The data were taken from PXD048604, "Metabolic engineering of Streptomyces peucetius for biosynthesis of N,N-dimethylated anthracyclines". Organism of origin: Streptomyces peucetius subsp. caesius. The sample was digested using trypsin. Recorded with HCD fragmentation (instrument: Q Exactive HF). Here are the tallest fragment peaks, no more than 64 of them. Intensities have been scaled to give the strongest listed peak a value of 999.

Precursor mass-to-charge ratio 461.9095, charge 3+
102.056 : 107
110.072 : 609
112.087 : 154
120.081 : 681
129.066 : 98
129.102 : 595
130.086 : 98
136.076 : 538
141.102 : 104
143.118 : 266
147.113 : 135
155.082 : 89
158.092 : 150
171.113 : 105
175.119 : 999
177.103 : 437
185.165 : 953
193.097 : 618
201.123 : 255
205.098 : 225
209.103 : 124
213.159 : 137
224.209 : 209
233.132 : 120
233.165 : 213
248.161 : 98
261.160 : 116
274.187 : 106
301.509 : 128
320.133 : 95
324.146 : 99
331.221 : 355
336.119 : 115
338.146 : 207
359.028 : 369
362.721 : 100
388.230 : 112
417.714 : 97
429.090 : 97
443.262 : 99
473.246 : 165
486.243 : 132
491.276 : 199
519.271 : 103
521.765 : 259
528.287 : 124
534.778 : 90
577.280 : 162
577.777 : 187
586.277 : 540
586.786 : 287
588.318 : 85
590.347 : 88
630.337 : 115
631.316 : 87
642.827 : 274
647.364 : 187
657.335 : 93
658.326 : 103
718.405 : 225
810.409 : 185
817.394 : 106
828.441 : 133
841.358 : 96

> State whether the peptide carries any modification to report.
No, there is none to report.

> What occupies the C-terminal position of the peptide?
It is arginine (R).

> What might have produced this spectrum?
1. VIEAHWTTDRR - near certain

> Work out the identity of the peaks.
y1 = 175.119, y2 = 331.221, y6^2 = 417.714, y7^2 = 486.243, y8^2 = 521.765, y9^2 = 586.277, y10^2 = 642.827, b2 = 213.159, y1-17 = 158.092, y5-18 = 630.337, y5-17 = 631.316, y6-17 = 817.394, y9-18^2 = 577.280, y9-17^2 = 577.777, a2 = 185.165, int. EAH-18 = 320.133, int. EAH = 338.146, E immonium = 102.056, H immonium = 110.072, R-17 immonium = 112.087